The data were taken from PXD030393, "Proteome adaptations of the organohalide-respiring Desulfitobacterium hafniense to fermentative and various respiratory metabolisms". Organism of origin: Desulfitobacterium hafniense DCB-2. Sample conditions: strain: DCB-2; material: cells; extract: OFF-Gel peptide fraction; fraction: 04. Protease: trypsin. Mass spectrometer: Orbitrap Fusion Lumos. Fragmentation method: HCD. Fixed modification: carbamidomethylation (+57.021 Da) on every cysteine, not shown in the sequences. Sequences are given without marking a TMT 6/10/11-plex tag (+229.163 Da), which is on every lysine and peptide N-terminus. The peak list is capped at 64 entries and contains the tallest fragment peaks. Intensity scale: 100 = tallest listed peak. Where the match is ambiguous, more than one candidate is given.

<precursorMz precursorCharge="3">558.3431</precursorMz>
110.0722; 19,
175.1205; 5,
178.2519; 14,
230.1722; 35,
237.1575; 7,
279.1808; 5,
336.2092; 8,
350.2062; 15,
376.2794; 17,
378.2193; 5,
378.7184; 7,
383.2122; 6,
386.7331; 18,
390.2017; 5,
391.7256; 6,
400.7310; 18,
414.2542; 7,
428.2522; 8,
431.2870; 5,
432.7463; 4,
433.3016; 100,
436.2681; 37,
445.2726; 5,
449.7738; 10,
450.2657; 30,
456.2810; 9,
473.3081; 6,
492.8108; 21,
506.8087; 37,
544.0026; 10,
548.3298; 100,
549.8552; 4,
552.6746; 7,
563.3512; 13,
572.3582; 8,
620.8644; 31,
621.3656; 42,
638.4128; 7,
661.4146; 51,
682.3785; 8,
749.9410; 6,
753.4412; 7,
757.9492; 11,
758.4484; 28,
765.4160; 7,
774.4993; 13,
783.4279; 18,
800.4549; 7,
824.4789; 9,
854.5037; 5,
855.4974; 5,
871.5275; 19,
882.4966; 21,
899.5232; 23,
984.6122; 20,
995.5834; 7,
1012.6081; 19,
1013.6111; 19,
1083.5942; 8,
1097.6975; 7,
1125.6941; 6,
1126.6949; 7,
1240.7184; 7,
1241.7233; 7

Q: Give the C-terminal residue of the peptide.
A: K, that is, lysine.

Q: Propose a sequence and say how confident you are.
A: SRPETVIIN[Deamidated]GK (99%)

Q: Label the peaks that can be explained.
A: 230.17 = cleaved tag | 237.16 = b2²⁺ | 350.21 = b4²⁺ | 376.28 = y1 | 391.73 = b5-H2O²⁺ | 400.73 = b5²⁺ | 433.30 = y2 | 450.27 = b6²⁺ | 456.28 = b2-NH3 | 473.31 = b2 | 506.81 = b7²⁺ | 548.33 = y3 | 563.35 = b8²⁺ | 620.86 = b9²⁺ | 621.37 = b9²⁺ isotope | 661.41 = y4 | 682.38 = b4-NH3 | 774.50 = y5 | 783.43 = b5-NH3 | 800.45 = b5 | 871.53 = a6 | 882.50 = b6-NH3 | 899.52 = b6 | 984.61 = a7 | 995.58 = b7-NH3 | 1012.61 = b7 | 1013.61 = b7 isotope | 1097.70 = a8 | 1125.69 = b8 | 1126.69 = b8 isotope | 1240.72 = b9 | 1241.72 = b9 isotope